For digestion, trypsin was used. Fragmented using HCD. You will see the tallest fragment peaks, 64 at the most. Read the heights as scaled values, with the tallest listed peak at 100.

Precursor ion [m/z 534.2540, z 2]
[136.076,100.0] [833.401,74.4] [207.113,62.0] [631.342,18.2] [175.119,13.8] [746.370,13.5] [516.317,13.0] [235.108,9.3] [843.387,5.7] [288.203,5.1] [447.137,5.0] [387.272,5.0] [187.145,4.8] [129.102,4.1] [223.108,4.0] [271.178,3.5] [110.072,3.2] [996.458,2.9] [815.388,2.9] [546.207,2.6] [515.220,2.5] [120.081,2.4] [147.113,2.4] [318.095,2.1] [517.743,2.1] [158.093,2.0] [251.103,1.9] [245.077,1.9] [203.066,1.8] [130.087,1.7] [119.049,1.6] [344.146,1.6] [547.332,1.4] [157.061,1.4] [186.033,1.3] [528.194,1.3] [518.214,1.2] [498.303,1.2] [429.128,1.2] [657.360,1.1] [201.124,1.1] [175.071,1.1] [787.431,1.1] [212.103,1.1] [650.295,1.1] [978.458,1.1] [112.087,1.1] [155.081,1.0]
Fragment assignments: 112.087 (imm. R-NH3); 136.076 (imm. Y); 158.093 (y1-NH3); 175.071 (int(SD-CO)); 175.119 (y1); 203.066 (int(SD)); 207.113 (a2); 223.108 (int(YS-CO)); 235.108 (b2); 245.077 (int(DE)); 251.103 (int(YS)); 271.178 (y2-NH3); 288.203 (y2); 318.095 (int(SDD)); 344.146 (int(DEV)); 387.272 (y3); 447.137 (int(SDDE)); 498.303 (y4-H2O); 516.317 (y4); 631.342 (y5); 746.370 (y6); 815.388 (y7-H2O); 833.401 (y7); 978.458 (y8-H2O); 996.458 (y8)
Assignment: AYSDDEVIR
Estimated confidence: 99%
Formula: C45H70N12O18 | Monoisotopic mass: 1066.4931 Da | Mass error: +0.3 ppm | Matched intensity: 88% | Bonds covered: 8 of 8